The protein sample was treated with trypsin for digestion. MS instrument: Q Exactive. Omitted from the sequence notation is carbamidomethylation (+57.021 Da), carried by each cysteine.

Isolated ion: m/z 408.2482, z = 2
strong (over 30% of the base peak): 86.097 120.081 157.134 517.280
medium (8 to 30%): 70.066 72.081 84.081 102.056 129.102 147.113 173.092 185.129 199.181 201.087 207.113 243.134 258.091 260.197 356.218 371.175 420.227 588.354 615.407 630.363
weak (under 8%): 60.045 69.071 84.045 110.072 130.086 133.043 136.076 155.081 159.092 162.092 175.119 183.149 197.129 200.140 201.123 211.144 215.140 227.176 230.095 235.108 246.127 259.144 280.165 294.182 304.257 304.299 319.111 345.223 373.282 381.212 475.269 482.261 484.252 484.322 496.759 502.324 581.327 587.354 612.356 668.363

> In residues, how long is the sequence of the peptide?
Peptide length = 7 residues.

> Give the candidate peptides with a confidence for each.
AEIELLK
Confidence: high, 85%
Alternative assignments: none in contention

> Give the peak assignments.
imm. L/I	86.10
a(2)	173.09
y(1)	147.11
y(5)	615.41
int IEL	356.22
b(2)	201.09
y(2)	260.20
imm. E	102.06
y(1)-H2O	129.10
imm. K-NH3	84.08
y(4)	502.32
y(3)	373.28
y(1)-NH3	130.09
imm. E-H2O	84.05

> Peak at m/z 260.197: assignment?
m/z 260.197: y(2), the last 2 residues (LK), charge 1+.

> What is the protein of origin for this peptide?
non-specific serine/threonine protein kinase (TGGT1_217600, S7V1I8), residues 227 to 233.

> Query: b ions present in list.
b2.

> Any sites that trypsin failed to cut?
No missed cleavages.